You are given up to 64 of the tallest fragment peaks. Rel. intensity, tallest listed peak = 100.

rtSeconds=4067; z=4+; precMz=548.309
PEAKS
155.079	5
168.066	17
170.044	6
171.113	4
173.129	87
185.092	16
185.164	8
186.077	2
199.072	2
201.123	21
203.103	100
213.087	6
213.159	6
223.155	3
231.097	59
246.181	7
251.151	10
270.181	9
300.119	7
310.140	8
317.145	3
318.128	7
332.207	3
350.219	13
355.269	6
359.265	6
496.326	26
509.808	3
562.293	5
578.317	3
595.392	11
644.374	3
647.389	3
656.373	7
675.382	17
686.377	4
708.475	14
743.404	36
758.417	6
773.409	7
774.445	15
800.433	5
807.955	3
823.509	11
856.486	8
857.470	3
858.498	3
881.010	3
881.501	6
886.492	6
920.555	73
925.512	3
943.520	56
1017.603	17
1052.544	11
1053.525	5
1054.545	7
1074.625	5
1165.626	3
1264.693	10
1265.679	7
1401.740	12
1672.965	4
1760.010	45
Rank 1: TESLSSLRELGPPDLVHLVK
Conf.: 99%
Bonds covered: 13 of 19; Neutral mass: 2189.207 Da; Order not shown by the fragments: T1-E2, S6-L10, V19-K20
Identified fragments: a(2)+ 203.103, SL-CO internal 173.129, y(8)+ 920.555, b(2)+ 231.097, y(16)+ 1760.010, y(4)+ 496.326, SL internal 201.123, y(9)+ 1017.603, PDLVHL internal 675.382, y(6)+ 708.475, LVH internal 350.219, y(5)+ 595.392, y(7)+ 823.509, HL internal 251.151, LV-CO internal 185.164, PPD internal 310.140, b(3)-H2O+ 300.119, y(2)+ 246.181, b(3)+ 318.128, b(2)-H2O+ 213.087, LV internal 213.159, y(3)+ 359.265, PDLVH internal 562.293, y(10)+ 1074.625, LG internal 171.113, y(15)+ 1672.965, HL-CO internal 223.155

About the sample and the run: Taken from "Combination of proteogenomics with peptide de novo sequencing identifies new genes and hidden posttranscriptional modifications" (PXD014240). The sample comes from Sordaria macrospora. Sample details: strain: R19027 (wild type); genotype: wild type; genome: PRJNA391581; material: mycelium; time: 7 days; medium: BMM liquid medium; method: trypsin digestion, pH 8. Cleaved with trypsin.